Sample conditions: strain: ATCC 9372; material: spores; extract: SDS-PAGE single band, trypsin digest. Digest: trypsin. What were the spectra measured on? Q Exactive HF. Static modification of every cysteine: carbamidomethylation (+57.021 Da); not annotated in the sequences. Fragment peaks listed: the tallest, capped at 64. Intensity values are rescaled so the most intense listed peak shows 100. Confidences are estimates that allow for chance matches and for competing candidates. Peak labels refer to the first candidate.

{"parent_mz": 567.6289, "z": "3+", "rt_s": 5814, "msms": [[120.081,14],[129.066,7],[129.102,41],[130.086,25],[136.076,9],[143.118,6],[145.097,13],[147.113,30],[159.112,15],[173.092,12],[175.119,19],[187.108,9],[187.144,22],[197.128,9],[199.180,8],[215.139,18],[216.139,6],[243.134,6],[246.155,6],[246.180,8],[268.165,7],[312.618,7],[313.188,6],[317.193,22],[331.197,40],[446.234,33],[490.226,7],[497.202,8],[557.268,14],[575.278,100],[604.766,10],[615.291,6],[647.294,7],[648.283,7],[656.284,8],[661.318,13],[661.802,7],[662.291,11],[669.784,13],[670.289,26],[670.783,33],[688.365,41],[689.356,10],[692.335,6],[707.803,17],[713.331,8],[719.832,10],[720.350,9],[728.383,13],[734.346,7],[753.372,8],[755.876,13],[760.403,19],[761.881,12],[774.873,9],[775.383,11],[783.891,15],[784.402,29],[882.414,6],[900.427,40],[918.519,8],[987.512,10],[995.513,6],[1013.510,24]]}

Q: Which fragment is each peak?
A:
ion	m/z
y5	575.28
y6	688.37
b8	900.43
y4	446.23
b9	1013.51
y3	317.19
y1	175.12
y5-H2O	557.27
b8-H2O	882.41
y2	246.16

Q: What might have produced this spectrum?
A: GDIKIEEDLIEEAAR
Assignment confidence: very high, 99%